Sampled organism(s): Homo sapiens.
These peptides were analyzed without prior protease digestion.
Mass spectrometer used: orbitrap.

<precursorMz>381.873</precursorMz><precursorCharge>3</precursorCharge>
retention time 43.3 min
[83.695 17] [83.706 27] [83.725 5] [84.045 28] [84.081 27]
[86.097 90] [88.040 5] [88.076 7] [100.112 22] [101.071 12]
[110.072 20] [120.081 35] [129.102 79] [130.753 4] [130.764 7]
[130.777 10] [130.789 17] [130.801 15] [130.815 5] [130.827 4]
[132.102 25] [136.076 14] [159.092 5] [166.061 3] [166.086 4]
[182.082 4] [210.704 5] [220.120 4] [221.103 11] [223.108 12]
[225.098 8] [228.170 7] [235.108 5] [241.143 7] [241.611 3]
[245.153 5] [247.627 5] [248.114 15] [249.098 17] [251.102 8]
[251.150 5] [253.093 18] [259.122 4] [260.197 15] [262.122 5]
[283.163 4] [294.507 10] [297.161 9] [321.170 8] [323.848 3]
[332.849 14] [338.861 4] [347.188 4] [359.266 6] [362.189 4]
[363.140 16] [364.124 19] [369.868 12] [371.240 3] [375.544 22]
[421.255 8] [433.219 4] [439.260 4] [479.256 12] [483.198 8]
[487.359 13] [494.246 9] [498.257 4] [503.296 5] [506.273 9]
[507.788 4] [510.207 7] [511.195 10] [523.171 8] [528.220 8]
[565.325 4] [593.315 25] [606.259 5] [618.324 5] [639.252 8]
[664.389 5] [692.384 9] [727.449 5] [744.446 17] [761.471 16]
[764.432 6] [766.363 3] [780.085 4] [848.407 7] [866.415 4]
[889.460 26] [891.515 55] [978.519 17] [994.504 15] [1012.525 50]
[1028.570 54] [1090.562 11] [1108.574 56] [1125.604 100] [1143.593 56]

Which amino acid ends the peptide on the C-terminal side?
Phenylalanine, written F.

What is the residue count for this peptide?
Number of residues: 9.

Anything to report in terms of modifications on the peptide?
No, none to report.

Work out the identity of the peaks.
166.09 y(1)+, 421.26 y(3)+, 891.52 y(7)+, 1028.57 y(8)+, 253.09 b(2)+, 262.12 b(4)++, 978.52 b(8)+, 503.30 y(4)-NH3+, 506.27 y(8)-NH3++, 88.04 a(1)+, 225.10 a(2)+, 1143.59 prec+, 110.07 Imm-H, 120.08 Imm-F

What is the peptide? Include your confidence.
1. DHNRTVVRF [0.95]

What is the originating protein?
KICSTOR complex protein ITFG2 (ITFG2, Q969R8), residues 336 to 344.

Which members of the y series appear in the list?
y1, y3, y7 and y8.